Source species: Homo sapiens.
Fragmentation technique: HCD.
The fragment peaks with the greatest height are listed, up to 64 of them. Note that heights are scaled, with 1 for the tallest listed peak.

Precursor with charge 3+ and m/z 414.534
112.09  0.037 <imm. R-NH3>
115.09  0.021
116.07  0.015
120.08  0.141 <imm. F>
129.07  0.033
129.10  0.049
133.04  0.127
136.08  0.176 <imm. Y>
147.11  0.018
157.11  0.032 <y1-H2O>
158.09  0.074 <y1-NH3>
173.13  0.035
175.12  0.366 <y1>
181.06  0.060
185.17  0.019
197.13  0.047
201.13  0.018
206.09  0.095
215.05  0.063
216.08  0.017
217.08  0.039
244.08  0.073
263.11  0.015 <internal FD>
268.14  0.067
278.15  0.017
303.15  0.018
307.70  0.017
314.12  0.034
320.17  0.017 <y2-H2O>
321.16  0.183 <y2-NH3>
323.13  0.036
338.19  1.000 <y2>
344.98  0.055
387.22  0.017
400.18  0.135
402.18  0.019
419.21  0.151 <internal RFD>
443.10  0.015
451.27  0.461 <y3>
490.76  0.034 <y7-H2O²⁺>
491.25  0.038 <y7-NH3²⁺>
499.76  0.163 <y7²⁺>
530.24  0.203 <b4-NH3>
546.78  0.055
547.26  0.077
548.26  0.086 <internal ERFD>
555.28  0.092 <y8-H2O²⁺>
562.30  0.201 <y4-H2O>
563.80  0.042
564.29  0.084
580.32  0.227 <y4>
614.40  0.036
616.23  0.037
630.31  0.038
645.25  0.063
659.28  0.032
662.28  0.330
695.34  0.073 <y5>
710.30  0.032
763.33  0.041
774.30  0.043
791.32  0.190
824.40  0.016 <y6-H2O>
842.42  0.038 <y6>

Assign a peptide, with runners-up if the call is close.
NERFDEIYR (confidence 90%)

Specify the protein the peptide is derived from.
Sulfotransferase 1C2 (SULT1C2, O00338), residues 274 to 282.

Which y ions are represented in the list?
y1, y2, y3, y4, y5, y6 and y7.